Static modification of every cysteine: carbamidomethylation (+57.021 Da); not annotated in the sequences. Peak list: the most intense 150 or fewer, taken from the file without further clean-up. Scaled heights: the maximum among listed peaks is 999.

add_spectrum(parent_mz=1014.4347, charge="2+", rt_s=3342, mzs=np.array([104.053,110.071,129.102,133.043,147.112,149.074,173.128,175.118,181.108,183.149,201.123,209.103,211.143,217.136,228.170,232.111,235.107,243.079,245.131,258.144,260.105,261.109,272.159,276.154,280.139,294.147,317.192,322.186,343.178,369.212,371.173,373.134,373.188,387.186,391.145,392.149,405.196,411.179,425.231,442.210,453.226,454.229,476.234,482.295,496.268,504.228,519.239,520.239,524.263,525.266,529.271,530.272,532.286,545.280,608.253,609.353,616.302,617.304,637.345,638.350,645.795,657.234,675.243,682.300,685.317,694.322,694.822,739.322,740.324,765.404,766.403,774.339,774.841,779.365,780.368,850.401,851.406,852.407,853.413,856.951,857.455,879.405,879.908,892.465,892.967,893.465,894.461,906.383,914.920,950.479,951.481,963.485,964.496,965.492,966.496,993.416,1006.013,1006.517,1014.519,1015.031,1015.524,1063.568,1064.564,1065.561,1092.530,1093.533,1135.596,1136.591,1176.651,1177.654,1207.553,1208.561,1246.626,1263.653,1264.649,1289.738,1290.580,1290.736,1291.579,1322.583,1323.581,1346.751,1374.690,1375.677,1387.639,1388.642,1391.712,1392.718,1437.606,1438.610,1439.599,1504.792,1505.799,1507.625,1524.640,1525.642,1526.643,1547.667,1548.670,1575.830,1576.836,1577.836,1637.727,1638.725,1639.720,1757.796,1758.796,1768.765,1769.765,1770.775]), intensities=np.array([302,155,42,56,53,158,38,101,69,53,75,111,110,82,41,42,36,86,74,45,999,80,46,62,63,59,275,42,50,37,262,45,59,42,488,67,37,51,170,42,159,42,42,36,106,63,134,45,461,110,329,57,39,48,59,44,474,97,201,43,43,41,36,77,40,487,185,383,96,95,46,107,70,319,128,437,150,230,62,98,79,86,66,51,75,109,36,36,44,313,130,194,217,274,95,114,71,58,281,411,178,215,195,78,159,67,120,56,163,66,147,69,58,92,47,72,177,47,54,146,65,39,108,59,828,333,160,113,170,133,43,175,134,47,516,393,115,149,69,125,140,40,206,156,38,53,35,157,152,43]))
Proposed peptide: MQMLSDDDELAYSPDAAR [99%]
Error: -3.1 ppm
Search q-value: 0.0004
Protein: Dynein heavy chain, cytoplasmic (LOC116299720, A0A6P8I8B9)
Location: 4341-4358
Measured neutral mass: 2026.855 Da
Order not fixed by the main ion series: M1-Q2, P14-D15
Labelled peaks: M immonium (104.053); y_1 (175.118); a_2 (232.111); b_2-NH3 (243.079); b_2 (260.105); b_2 13C (261.109); y_3 (317.192); b_3-H2O (373.134); internal QML (373.188); b_3 (391.145); b_3 13C (392.149); a_4 (476.234); b_4 (504.228); y_5 (529.271); y_5 13C (530.272); y_6 (616.302); y_6 13C (617.304); y_7 (779.365); y_7 13C (780.368); y_8 (850.401); y_8 13C (851.406); y_9 (963.485); y_9 13C (964.496); y_10 (1092.530); y_10 13C (1093.533); y_11 (1207.553); y_11 13C (1208.561); y_12 (1322.583); y_12 13C (1323.581); y_13 (1437.606); y_13 13C (1438.610); y_14-NH3 (1507.625); y_14 (1524.640); y_14 13C (1525.642); y_14 13C2 (1526.643); y_15 (1637.727); y_15 13C (1638.725); y_15 13C2 (1639.720); y_16 (1768.765); y_16 13C (1769.765); y_16 13C2 (1770.775)

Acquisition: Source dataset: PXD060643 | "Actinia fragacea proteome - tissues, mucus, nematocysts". The biological material was derived from Actinia fragacea. The sample: material: nematocysts; extract: SDT buffer protein extract, trypsin digest. Protein cleavage by trypsin. These spectra were measured on Q Exactive HF.